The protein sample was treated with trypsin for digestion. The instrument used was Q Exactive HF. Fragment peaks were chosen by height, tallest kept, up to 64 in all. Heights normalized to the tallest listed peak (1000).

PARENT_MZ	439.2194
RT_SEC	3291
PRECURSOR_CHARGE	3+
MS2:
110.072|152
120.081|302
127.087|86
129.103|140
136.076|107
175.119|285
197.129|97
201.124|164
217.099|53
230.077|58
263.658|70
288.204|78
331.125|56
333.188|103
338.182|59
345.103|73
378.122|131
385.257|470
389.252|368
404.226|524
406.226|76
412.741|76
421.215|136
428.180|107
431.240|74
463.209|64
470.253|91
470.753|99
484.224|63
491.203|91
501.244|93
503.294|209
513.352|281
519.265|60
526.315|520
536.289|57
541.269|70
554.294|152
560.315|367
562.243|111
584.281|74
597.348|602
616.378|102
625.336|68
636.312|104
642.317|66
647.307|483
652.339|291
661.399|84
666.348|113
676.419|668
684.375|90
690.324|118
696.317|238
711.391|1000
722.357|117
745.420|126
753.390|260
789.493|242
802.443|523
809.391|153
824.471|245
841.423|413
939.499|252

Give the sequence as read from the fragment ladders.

Precursor at m/z 439.2194 and 3+, hence neutral mass 1314.636 Da.

For the y series, read from the C-terminus and start from water plus a proton (19.018):
y1 175.119: +156.101 = R
y2 288.204: +113.085 = L/I
y3 389.252: +101.048 = T
y4 526.315: +137.063 = H
y5 597.348: +71.033 = A
y6 711.391: +114.043 = N
y7 824.471: +113.080 = L/I
y8 939.499: +115.028 = D
What remains between the final y ion and the whole peptide (MH+)? 376.14 = unidentified residues

That gives (376.14 Da)DLNAHTLR; these steps do not settle the rest. L stands for leucine or isoleucine, which have the same mass.

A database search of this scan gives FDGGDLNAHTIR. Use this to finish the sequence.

376.14: FDGG, 376.138 by calculation
Total: 1314.632 Da calculated, 1314.636 Da from the precursor.

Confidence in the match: 99%
Peaks accounted for: imm(H) 110.07 | imm(F) 120.08 | y1 175.12 | int DGG 230.08 | y4 2+ 263.66 | y2 288.20 | int DGGD 345.10 | y3 389.25 | y7-NH3 2+ 404.23 | y7 2+ 412.74 | y8 2+ 470.25 | y8 2+ isotope 470.75 | y4 526.32 | y5 597.35 | y6 711.39 | y7 824.47 | y8 939.50